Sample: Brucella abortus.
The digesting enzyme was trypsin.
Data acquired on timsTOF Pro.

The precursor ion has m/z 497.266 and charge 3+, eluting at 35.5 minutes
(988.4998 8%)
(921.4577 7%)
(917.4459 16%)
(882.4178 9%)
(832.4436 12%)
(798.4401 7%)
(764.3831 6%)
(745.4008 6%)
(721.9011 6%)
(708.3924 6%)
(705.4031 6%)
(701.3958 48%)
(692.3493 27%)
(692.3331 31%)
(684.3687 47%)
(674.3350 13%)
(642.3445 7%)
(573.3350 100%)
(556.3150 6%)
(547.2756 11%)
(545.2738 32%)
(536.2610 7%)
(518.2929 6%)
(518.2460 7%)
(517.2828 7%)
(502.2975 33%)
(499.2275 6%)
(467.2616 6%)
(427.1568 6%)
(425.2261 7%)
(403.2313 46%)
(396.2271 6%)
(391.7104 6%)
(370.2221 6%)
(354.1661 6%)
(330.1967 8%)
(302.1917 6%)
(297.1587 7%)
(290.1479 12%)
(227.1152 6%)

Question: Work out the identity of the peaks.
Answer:
| m/z | ion |
|---|---|
| 290.1479 | y2 |
| 403.2313 | y3 |
| 502.2975 | y4 |
| 573.3350 | y5 |
| 701.3958 | y6 |
| 798.4401 | y7 |
| 545.2738 | b5 |
| 692.3493 | b6 |
| 917.4459 | b8 |
| 988.4998 | b9 |
| 556.3150 | y5-17 |
| 684.3687 | y6-17 |
| 674.3350 | b6-18 |
| 517.2828 | a5 |
| 745.4008 | parent(2+) |
| 297.1587 | internal PQA |
| 396.2271 | internal PQAV |

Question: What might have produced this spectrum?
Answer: KMGVEFPQAVIDR (high, 99%)

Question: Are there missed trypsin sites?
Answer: missed=1; after K1.

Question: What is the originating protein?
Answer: ABC transporter, periplasmic substrate-binding protein, hypothetical (BruAb1_2028, Q57AK5), residues 303 to 315.

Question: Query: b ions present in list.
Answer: b5, b6, b8 and b9.